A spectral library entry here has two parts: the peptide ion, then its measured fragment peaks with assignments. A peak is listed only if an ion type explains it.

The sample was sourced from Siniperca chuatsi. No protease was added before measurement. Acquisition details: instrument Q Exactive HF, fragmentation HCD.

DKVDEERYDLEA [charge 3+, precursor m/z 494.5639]
pico 102.055 intens. 78 immonium E
pico 136.076 intens. 14 immonium Y
pico 201.087 intens. 62 y2-H2O+
pico 219.098 intens. 5 y2+
pico 226.119 intens. 59 b2-H2O+
pico 227.100 intens. 9 b2-NH3+
pico 244.129 intens. 49 b2+
pico 315.203 intens. 5 a3+
pico 325.187 intens. 17 b3-H2O+
pico 326.172 intens. 5 b3-NH3+
pico 343.198 intens. 32 b3+
pico 436.711 intens. 5 b7++
pico 458.222 intens. 8 b4+
pico 518.241 intens. 16 b8++
pico 564.237 intens. 11 int ERYD
pico 566.748 intens. 13 b9-H2O++
pico 567.245 intens. 17 b9-NH3++
pico 575.754 intens. 100 b9++
pico 632.293 intens. 10 b10++
pico 1150.504 intens. 23 b9+
How sure: confident, 99%